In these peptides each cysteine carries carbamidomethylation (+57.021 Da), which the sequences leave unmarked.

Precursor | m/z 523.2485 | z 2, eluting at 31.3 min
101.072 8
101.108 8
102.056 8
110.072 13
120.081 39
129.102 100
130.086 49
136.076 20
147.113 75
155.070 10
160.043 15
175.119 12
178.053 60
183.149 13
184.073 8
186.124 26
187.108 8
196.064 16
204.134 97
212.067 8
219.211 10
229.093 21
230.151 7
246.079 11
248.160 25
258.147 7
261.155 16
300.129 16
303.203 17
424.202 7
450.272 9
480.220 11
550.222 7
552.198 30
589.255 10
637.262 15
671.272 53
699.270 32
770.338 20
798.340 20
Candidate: NNALDFVTK, carrying an aluminium ion in place of three protons (+23.958 Da) at an undetermined site
Reliability: 90%
Protein: Apolipoprotein B-100 (APOB, P04114) | Protein positions: 3213-3221
Fragment matches:
- 101.108: Imm-K
- 120.081: Imm-F
- 129.102: y1-H2O
- 130.086: y1-NH3
- 147.113: y1
- 212.067: b2-NH3
- 229.093: b2
- 230.151: y2-H2O
- 248.160: y2
- 300.129: b3
- 552.198: b5
- 671.272: a6
- 699.270: b6
- 770.338: a7
- 798.340: b7

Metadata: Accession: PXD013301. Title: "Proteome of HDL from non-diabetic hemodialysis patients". The sample was taken from Homo sapiens. The sample: material: HDL from plasma; clinical group: hemodialysis, non-diabetic. For digestion, trypsin was used. Data were collected on Q Exactive.